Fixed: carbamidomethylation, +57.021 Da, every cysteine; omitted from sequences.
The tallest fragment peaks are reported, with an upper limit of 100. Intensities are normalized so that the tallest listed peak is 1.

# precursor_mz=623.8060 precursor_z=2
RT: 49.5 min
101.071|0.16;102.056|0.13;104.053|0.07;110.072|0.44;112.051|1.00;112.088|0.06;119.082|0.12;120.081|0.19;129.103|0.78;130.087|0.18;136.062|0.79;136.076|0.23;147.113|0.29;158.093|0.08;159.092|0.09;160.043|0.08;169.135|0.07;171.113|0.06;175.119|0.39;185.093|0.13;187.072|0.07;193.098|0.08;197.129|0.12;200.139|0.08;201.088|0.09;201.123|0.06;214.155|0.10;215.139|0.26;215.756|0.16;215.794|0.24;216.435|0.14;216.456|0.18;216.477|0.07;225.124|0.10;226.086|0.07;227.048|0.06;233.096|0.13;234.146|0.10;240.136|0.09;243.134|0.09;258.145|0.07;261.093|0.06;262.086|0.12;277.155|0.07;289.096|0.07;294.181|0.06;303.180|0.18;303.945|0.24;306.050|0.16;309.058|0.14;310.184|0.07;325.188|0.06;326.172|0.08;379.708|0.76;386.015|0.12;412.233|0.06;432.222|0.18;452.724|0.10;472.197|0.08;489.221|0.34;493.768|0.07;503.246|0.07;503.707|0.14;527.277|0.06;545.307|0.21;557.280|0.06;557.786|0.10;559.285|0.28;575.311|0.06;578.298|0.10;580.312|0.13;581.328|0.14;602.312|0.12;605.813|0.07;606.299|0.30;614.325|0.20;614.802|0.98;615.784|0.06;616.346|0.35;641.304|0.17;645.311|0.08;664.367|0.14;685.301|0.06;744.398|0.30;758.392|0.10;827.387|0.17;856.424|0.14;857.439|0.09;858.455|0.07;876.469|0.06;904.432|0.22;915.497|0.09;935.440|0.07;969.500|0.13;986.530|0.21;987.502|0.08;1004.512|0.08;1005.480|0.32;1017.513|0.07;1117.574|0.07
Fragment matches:
102.056	a1
104.053	immonium M
112.088	immonium R-NH3
158.093	y1-NH3
175.119	y1
233.096	a2
261.093	b2
379.708	y6++
472.197	y4-NH3
489.221	y4
493.768	y8++
527.277	RIPC internal
559.285	y9++
602.312	y5
614.802	precursor-H2O++
645.311	b5
758.392	b6
856.424	y7-NH3
969.500	y8-NH3
986.530	y8
1117.574	y9
Match: EMIDRIPCGR, probability 99%
Modifications: only the fixed ones
Molecular formula: C50H87N17O16S2
Calculated mass: 1245.5958 Da
Error: +1.3 ppm
Matched intensity: 26%
Bond coverage: 6 of 9
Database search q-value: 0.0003
Source protein: 2,4-dienoyl-CoA reductase [(3E)-enoyl-CoA-producing], mitochondrial (Decr1, Q9CQ62)
Organism: Mus musculus
Neutral mass: 1245.597 Da
Order taken from the database: I3-D4, P7-G9

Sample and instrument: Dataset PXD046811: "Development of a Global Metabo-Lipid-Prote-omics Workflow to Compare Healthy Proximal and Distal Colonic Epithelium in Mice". Biological source: Mus musculus. Digestion enzyme: trypsin. Acquired on Q Exactive HF-X with HCD.